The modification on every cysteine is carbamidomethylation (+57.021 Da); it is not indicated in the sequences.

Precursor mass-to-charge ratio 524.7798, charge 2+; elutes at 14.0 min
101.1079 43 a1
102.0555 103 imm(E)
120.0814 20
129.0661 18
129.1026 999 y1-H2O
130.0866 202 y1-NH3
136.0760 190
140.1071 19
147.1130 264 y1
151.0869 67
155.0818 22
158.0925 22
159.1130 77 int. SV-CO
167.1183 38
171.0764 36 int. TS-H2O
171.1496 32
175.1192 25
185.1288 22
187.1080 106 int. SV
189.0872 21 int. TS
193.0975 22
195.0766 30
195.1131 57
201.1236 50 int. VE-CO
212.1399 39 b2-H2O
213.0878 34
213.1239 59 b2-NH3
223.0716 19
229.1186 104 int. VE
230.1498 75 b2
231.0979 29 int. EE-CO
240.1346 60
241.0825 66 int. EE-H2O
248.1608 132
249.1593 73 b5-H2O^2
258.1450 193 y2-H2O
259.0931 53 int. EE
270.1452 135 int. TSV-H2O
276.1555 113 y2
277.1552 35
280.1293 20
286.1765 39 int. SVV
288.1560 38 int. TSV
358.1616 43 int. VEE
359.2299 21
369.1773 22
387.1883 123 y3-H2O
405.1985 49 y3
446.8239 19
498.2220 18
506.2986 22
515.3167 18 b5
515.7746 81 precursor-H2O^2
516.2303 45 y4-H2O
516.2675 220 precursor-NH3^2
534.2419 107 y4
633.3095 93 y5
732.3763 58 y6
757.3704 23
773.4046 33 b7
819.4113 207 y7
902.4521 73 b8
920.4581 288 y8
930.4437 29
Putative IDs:
1) KTSVVEEEK: very strong
PTMs: none; Chemical formula: C44H77N11O18; Calculated monoisotopic mass: 1047.5448 Da; Precursor mass error: +0.2 ppm; Matched intensity: 81%; Backbone bonds with an ion: 8 of 8; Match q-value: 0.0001; Observed mass: 1047.545 Da

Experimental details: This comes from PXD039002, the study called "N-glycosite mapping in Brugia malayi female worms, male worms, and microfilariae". Sample source (organism): Brugia malayi. Recorded for this sample: material: whole worms; time: adult male; treatment: PNGase F deglycosylation in 18O water; extract: total tryptic peptides (no enrichment). The peptides result from digestion with trypsin. The instrument was Q Exactive.